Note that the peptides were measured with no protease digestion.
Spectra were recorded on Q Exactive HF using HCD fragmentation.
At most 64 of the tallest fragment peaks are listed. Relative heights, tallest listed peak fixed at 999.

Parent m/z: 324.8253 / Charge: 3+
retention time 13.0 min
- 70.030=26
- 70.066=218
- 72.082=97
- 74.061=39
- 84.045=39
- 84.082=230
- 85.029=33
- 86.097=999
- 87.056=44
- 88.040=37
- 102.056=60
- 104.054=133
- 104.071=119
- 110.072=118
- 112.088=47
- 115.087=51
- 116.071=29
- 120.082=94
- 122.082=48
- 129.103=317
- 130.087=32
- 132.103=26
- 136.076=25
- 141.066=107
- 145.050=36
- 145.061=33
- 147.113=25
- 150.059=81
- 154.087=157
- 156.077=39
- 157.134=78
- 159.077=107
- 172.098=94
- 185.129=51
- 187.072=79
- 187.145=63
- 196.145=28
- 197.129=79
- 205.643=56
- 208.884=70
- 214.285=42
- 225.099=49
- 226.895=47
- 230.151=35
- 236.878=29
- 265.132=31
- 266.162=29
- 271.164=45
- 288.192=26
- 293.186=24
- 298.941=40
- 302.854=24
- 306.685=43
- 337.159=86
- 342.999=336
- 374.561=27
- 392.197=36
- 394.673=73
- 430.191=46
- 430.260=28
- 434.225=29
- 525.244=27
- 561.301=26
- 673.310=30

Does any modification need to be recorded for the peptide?
No, none to report.

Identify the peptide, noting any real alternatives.
* LADGSHKNM, almost certain, 99%

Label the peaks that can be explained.
150.059 y1; 392.197 y3; 265.132 y4 2+; 673.310 y6; 337.159 y6 2+; 394.673 y7 2+; 430.191 y8 2+; 185.129 b2; 157.134 a2; 84.082 K-NH3 immonium; 86.097 L/I immonium; 87.056 N immonium; 88.040 D immonium; 104.054 M immonium; 110.072 H immonium

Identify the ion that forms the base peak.
mz=86.097; ion=L/I immonium; description=the immonium ion of leucine or isoleucine